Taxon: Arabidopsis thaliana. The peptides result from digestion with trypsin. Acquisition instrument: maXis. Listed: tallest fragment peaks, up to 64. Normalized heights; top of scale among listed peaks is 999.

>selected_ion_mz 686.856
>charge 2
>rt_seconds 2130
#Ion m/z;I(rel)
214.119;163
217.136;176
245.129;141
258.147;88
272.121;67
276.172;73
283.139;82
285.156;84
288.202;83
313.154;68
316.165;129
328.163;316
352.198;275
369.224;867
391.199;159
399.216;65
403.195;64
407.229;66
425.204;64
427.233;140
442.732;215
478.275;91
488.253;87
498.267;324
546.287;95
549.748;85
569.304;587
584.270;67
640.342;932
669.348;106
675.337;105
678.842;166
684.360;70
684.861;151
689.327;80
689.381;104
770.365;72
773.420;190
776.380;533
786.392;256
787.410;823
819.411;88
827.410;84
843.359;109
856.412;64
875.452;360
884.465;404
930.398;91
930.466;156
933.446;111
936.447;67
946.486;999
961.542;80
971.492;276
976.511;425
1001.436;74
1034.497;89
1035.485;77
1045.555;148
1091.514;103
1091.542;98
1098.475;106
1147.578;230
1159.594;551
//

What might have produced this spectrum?
#1 NVNVAVTEEELR (prob. 99%)

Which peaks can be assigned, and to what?
288.202 y2 | 546.287 y4 | 675.337 y5 | 776.380 y6 | 875.452 y7 | 946.486 y8 | 1045.555 y9 | 1159.594 y10 | 214.119 b2 | 328.163 b3 | 427.233 b4 | 498.267 b5 | 285.156 internal NVA

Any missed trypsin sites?
No missed cleavages.

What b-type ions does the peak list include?
b2, b3, b4 and b5.

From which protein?
Polyadenylate-binding protein 7 (PAB7, Q9ZQA8), residues 310 to 321 (other genes whose proteins hold it: 1).